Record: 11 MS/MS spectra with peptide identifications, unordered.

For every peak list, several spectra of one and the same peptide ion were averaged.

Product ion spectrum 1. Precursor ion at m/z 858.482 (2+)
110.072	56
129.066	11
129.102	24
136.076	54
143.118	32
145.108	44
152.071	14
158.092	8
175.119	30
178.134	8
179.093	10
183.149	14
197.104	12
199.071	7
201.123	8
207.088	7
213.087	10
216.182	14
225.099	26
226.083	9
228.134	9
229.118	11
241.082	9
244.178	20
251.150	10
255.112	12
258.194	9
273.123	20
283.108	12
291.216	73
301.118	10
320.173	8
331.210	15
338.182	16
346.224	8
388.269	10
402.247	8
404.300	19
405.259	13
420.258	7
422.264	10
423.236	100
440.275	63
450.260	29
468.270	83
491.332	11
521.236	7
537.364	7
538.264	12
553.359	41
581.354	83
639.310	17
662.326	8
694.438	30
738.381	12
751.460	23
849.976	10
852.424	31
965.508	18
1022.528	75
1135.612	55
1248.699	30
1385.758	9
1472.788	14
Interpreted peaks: y_1 175.119; y_3 423.236; y_4 538.264; y_5 639.310; y_6 738.381; y_7 852.424; y_8 965.508; y_9 1022.528; y_10 1135.612; y_11 1248.699; y_12 1385.758; y_13 1472.788; b_1 244.178; b_2 331.210; b_3 468.270; b_4 581.354; b_5 694.438; b_6 751.460; y_1-NH3 158.092; y_4-NH3 521.236; b_3-H2O 450.260; a_1 216.182; a_3 440.275; a_4 553.359; precursor-NH3++ 849.976; int SH-CO 197.104; int VT 201.123; int SH-H2O 207.088; int SH 225.099; int IN 228.134; int HL 251.150; int SHL-H2O 320.173; int SHL 338.182; imm H 110.072; cleaved tag 145.108
Peptide: [iTRAQ4plex]-VSHLLGINVTDFTR [99%]

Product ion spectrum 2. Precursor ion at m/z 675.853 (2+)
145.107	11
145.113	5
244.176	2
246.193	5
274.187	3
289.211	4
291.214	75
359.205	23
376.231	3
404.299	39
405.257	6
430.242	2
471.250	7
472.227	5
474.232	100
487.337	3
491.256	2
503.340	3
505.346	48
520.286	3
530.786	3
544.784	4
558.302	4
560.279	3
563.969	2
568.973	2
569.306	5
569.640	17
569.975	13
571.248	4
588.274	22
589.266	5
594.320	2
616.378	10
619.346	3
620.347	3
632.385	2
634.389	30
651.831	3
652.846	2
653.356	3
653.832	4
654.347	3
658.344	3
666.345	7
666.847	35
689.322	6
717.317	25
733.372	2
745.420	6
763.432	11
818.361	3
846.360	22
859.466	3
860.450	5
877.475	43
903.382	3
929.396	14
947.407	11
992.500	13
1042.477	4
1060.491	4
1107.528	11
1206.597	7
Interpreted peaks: y_1 291.214; y_2 404.299; y_3 505.346; y_4 634.389; y_5 763.432; y_6 877.475; y_7 992.500; y_8 1107.528; b_1 244.176; b_2 359.205; b_3 474.232; b_4 588.274; b_5 717.317; b_6 846.360; b_7 947.407; b_8 1060.491; y_1-NH3 274.187; y_3-H2O 487.337; y_4-H2O 616.378; y_5-H2O 745.420; y_6-H2O 859.466; y_6-NH3 860.450; b_4-NH3 571.248; b_7-H2O 929.396; b_8-H2O 1042.477; a_4 560.279; a_5 689.322; a_6 818.361; precursor-H2O++ 666.847; cleaved tag 145.107
Peptide: [iTRAQ4plex]-VDDNEETIK[iTRAQ4plex] [99%]

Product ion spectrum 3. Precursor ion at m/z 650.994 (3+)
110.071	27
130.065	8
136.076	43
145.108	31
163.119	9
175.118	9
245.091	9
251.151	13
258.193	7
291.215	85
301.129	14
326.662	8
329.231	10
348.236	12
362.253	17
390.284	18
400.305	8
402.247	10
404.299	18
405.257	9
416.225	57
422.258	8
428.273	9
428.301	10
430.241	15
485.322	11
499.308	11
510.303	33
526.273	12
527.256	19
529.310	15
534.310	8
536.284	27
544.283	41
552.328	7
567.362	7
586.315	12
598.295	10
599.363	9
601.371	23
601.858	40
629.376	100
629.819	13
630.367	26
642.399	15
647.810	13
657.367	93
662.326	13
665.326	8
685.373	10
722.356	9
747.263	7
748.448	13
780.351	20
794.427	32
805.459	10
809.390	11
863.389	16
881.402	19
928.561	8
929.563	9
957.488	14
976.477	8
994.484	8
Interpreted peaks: y_1 175.118; y_4 416.225; y_5 544.283; y_6 657.367; y_7 794.427; y_8 957.488; y_10++ 586.315; b_3 536.284; b_4 665.326; b_5 780.351; b_6 881.402; b_7 994.484; b_9++ 647.810; y_5-H2O 526.273; y_5-NH3 527.256; b_6-H2O 863.389; b_7-H2O 976.477; imm H 110.071; imm Y 136.076; cleaved tag 145.108
Peptide: [iTRAQ4plex]-YLDEDTIYHLQPSGR [99%]

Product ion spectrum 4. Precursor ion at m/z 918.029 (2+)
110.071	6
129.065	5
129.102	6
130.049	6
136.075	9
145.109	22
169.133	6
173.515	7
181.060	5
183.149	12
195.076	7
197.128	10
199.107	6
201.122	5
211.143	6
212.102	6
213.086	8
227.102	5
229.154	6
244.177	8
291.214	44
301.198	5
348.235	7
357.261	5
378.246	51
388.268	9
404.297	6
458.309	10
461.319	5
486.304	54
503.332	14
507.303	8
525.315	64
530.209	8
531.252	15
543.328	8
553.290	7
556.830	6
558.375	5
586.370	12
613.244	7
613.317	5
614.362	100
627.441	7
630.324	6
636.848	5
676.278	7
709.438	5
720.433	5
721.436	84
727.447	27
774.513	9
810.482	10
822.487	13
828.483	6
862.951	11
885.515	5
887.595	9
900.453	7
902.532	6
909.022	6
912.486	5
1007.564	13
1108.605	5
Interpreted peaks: y_1 291.214; y_2 378.246; y_3 525.315; y_5 721.436; y_6 822.487; y_8 1007.564; y_9 1108.605; b_1 244.177; b_2 357.261; b_3 486.304; b_4 614.362; b_5 727.447; b_7 885.515; y_3-H2O 507.303; b_5-H2O 709.438; b_6-H2O 810.482; a_3 458.309; a_4 586.370; precursor-H2O++ 909.022; int PV-CO 169.133; int PV 197.128; int TP 199.107; cleaved tag 145.109
Peptide: [iTRAQ4plex]-VLEQLTGQTPVFSK[iTRAQ4plex] [99%]

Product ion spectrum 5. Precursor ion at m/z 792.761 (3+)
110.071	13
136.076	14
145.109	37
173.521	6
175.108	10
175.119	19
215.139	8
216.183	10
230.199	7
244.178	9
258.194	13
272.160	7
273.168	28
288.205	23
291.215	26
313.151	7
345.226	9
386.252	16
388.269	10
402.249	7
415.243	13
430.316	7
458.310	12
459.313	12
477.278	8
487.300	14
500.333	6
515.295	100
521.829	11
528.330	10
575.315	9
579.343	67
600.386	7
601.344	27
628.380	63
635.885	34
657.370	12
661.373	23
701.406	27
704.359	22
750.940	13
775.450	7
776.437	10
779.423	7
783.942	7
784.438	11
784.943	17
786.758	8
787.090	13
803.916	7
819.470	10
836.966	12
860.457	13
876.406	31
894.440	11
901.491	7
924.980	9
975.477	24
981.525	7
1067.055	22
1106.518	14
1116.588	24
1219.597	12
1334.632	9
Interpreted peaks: y_1 175.119; y_2 288.205; y_5 575.315; y_6 704.359; y_8 876.406; y_9 975.477; y_10 1106.518; y_11 1219.597; y_12 1334.632; y_13++ 803.916; y_14++ 860.457; y_15++ 924.980; y_16++ 981.525; y_18++ 1067.055; b_1 244.178; b_3 415.243; b_4 528.330; b_5 657.370; b_7++ 521.829; b_8++ 579.343; b_9++ 635.885; b_10++ 701.406; b_11++ 750.940; b_13++ 836.966; b_14++ 901.491; a_1 216.183; a_4 500.333; precursor-H2O+++ 786.758; precursor-NH3+++ 787.090; cleaved tag 145.109
Peptide: [iTRAQ4plex]-VGNIEIK[iTRAQ4plex]DLMVGDEASELR [99%]

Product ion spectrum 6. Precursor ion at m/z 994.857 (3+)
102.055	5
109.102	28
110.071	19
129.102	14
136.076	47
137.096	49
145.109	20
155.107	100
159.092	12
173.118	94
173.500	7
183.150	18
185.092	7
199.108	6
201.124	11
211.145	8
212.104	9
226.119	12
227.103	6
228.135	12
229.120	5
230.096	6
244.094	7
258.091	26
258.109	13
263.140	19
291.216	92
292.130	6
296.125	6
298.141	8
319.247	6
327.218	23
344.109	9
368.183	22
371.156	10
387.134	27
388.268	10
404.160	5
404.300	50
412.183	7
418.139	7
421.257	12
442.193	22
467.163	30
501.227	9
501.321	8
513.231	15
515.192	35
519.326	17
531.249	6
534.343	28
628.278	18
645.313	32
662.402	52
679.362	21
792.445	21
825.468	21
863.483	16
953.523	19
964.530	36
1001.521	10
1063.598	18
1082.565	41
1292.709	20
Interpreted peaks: y_1 291.216; y_2 404.300; y_3 519.326; y_4 679.362; y_5 792.445; y_6 863.483; y_7 964.530; y_8 1063.598; b_2 421.257; b_3 534.343; b_4 662.402; b_5 825.468; b_6 953.523; b_7 1082.565; b_9 1292.709; y_3-H2O 501.321; int PC[Carbamidomethyl]E 387.134; int C[Carbamidomethyl]EQ 418.139; int PC[Carbamidomethyl]EQ 515.192; int PC[Carbamidomethyl]EQL 628.278; imm E 102.055; imm Y 136.076; cleaved tag 145.109
Peptide: [iTRAQ4plex]-YLLQYQEPIPC[Carbamidomethyl]EQLVTALC[Carbamidomethyl]DIK[iTRAQ4plex] [99%]

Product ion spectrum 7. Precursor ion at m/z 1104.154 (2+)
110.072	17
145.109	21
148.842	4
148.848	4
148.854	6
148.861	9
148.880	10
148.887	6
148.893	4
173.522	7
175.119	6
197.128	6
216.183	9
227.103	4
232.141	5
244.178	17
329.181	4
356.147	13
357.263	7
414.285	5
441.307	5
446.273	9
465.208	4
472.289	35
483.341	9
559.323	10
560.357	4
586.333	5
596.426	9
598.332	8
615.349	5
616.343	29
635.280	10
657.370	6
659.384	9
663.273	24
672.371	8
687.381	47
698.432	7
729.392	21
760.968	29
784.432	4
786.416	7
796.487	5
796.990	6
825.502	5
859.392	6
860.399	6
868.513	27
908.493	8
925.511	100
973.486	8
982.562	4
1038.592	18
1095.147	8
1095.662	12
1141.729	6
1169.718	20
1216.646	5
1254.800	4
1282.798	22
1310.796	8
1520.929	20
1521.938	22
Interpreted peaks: y_1 175.119; y_2 232.141; y_4 446.273; y_6 672.371; y_7 729.392; y_9 925.511; y_10 1038.592; y_11 1310.796; y_13 1520.929; y_13++ 760.968; y_14++ 796.487; y_16++ 868.513; y_18++ 982.562; b_1 244.178; b_2 357.263; b_3 472.289; b_4 559.323; b_5 616.343; b_6 687.381; b_7 784.432; b_9 1169.718; b_10 1282.798; b_5-H2O 598.332; a_1 216.183; a_6 659.384; a_9 1141.729; a_10 1254.800; precursor-H2O++ 1095.147; int PV 197.128; int PE 227.103; int PIK[iTRAQ4plex] 483.341; int PIK[iTRAQ4plex]I 596.426; cleaved tag 145.109; y_14++ isotope 796.990; precursor-H2O++ isotope 1095.662; y_13 isotope 1521.938
Peptide: [iTRAQ4plex]-VLDSGAPIK[iTRAQ4plex]IPVGPETLGR [99%]

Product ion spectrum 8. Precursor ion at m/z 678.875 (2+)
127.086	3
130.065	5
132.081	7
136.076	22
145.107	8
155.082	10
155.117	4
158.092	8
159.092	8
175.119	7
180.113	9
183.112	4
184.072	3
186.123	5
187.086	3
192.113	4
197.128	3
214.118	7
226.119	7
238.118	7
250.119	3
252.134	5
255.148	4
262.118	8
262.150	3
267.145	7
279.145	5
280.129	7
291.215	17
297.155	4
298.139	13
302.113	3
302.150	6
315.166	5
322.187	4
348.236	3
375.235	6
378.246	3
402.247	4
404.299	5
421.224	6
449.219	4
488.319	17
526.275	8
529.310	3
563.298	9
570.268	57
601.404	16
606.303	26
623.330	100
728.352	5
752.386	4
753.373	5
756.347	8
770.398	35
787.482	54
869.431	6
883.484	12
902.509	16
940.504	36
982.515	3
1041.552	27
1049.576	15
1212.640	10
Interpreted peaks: y_1 175.119; y_2 262.150; y_3 375.235; y_4 488.319; y_5 601.404; y_6 787.482; y_7 902.509; y_8 1049.576; b_3 570.268; b_4 756.347; b_5 869.431; b_6 982.515; y_1-NH3 158.092; a_4 728.352; imm Y 136.076; imm W 159.092; cleaved tag 145.107
Peptide: [iTRAQ4plex]-YFDWILISR [99%]

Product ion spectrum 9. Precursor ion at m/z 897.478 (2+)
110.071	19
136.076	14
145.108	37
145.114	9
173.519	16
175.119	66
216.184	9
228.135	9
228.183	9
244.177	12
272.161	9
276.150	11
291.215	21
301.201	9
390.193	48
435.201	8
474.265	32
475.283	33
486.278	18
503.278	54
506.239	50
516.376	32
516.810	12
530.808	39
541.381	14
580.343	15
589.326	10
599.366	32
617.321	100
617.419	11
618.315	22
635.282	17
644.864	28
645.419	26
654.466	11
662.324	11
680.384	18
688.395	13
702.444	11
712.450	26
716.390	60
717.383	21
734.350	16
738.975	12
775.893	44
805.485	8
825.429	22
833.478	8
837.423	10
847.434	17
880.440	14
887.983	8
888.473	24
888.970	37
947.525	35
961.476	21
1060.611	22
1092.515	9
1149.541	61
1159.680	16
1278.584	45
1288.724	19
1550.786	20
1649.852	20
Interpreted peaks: y_1 175.119; y_3 435.201; y_4 506.239; y_5 635.282; y_6 734.350; y_7 847.434; y_8 961.476; y_9 1092.515; y_10 1149.541; y_11 1278.584; y_12 1550.786; y_12++ 775.893; b_1 244.177; b_2 516.376; b_3 645.419; b_4 702.444; b_5 833.478; b_6 947.525; b_6++ 474.265; b_7 1060.611; b_7++ 530.808; b_8 1159.680; b_8++ 580.343; b_9 1288.724; b_9++ 644.864; b_10++ 680.384; a_1 216.184; a_3 617.419; a_5 805.485; precursor-H2O++ 888.473; precursor-NH3++ 888.970; int NI 228.135; cleaved tag 145.108
Peptide: [iTRAQ4plex]-VK[iTRAQ4plex]EGMNIVEAMER [99%]

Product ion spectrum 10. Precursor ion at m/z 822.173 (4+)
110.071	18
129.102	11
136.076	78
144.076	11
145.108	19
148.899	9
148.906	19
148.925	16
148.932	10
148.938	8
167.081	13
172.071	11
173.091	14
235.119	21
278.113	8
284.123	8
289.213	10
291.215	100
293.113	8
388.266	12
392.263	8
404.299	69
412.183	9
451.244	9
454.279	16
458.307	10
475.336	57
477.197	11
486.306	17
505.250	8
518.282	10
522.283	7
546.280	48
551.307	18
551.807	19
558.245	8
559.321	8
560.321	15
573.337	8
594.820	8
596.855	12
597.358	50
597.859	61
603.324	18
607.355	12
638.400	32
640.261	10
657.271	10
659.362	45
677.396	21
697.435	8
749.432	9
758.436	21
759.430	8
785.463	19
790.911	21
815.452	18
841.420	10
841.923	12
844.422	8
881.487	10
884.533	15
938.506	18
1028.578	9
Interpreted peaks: y_1 291.215; y_2 404.299; y_3 475.336; y_4 638.400; y_6 881.487; y_7 938.506; b_3 546.280; b_4 659.362; b_5 758.436; b_6 815.452; b_9++ 603.324; b_13++ 841.420; y_3-NH3 458.307; y_5-NH3 749.432; a_3 518.282; int YN 278.113; int YE 293.113; int PSYE 477.197; int PSYEY 640.261; imm H 110.071; imm Y 136.076; cleaved tag 145.108; b_5 isotope 759.430; b_13++ isotope 841.923
Peptide: [iTRAQ4plex]-THYIVGYNLPSYEYLYNLGDQYALK[iTRAQ4plex] [99%]

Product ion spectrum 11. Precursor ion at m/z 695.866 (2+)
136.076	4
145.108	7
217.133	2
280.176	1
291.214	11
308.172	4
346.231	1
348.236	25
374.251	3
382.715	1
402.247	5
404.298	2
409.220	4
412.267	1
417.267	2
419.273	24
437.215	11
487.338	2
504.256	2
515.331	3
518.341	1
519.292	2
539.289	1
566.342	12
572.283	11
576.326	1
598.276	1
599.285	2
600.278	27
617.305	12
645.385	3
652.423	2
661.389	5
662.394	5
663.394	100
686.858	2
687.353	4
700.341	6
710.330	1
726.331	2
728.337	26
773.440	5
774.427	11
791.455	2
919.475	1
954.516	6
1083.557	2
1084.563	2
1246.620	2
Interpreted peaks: y_1 291.214; y_2 348.236; y_3 419.273; y_4 566.342; y_5 663.394; y_6 791.455; y_7 954.516; y_8 1083.557; b_1 308.172; b_2 437.215; b_3 600.278; b_4 728.337; y_3-NH3 402.247; y_6-NH3 774.427; b_4-H2O 710.330; a_1 280.176; a_2 409.220; a_3 572.283; a_4 700.341; precursor-H2O++ 686.858; precursor-NH3++ 687.353; imm Y 136.076; cleaved tag 145.108; y_8 isotope 1084.563
Peptide: [iTRAQ4plex]-YEYQPFAGK[iTRAQ4plex] [99%]

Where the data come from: Source organism: Plasmodium falciparum. Peptide fragmentation: HCD.